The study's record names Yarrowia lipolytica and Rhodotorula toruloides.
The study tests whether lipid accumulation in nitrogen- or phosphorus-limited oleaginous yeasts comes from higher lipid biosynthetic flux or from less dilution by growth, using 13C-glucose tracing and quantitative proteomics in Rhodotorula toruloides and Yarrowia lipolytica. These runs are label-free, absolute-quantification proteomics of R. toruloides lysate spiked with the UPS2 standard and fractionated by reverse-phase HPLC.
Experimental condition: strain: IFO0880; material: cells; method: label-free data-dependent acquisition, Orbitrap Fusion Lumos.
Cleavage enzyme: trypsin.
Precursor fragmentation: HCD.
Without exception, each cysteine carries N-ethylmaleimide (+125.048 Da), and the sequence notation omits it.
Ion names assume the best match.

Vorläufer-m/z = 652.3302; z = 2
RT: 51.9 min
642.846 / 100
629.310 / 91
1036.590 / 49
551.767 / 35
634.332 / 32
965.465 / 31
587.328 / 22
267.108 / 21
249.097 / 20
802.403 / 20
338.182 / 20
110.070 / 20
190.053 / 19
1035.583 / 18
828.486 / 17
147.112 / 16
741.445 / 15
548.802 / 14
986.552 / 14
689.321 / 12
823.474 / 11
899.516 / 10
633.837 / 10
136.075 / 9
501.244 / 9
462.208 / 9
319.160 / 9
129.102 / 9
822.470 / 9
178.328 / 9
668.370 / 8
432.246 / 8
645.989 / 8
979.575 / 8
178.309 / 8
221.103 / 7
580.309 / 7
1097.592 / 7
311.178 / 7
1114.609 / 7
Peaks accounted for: 190.053 is b(1), 828.486 is y(8), 147.112 is y(1), 741.445 is y(7), 548.802 is y(11)-H2O^2+, 986.552 is y(10), 899.516 is y(9), 319.160 is y(3), 129.102 is y(1)-H2O, 432.246 is y(4), 1097.592 is y(11)-NH3, 1114.609 is y(11)
Peptide: [+42.0106]-M[+15.9949]QSASPIVIDGK
Confidence: high, 99%
Other possibilities: -
Mods: acetylation on the N-terminus and oxidation on M1
Molecular formula: C55H94N14O20S
Mass error: -2.4 ppm
Cleavages seen: 8 of 11
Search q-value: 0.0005
Precursor neutral mass: 1302.646 Da
Order taken from the database: P6-V8, D10-G11